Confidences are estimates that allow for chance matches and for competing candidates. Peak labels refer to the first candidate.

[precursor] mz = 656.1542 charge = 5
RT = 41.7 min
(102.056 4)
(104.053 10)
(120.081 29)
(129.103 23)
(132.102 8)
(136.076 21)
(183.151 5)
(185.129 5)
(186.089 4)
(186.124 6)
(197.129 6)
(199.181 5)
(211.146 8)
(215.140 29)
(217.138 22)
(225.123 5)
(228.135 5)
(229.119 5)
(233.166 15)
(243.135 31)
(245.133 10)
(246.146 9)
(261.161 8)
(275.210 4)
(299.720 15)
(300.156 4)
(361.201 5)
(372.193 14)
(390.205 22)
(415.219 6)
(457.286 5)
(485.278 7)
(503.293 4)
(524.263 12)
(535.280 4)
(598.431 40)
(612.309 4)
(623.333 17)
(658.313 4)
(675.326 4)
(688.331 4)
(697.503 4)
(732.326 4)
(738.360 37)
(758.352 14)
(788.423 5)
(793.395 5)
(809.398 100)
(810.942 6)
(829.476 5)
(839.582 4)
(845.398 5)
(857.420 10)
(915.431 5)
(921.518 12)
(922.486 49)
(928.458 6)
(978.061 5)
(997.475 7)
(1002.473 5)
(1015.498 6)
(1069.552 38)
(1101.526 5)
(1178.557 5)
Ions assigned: 102.056 (immonium E), 104.053 (immonium M), 120.081 (immonium F), 129.103 (y1-H2O+), 217.138 (a2+), 245.133 (b2+), 275.210 (y2+), 299.720 (y5++), 300.156 (internal-GEI), 415.219 (internal-LETA), 598.431 (y5+), 688.331 (internal-PKDFEA), 697.503 (y6+), 732.326 (b7+), 839.582 (y8+), 921.518 (y17++), 978.061 (y18++), 1015.498 (b20-NH3++)
Shortlist:
* MLETAGEIADGVLINASNPKDFEAAVPLIKK with a sodium ion in place of a proton (+21.982 Da) (unlocalised), probability 0.40

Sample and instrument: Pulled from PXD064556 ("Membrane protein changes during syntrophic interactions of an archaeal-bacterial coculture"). The study's record names Nitratidesulfovibrio vulgaris str. Hildenborough and Methanococcus maripaludis S2. Conditions of this sample: material: whole cells; medium: CCMA medium, anaerobic, 37 °C; time: stationary phase. enzyme=trypsin. Spectra were recorded on Orbitrap Exploris 480 using HCD fragmentation.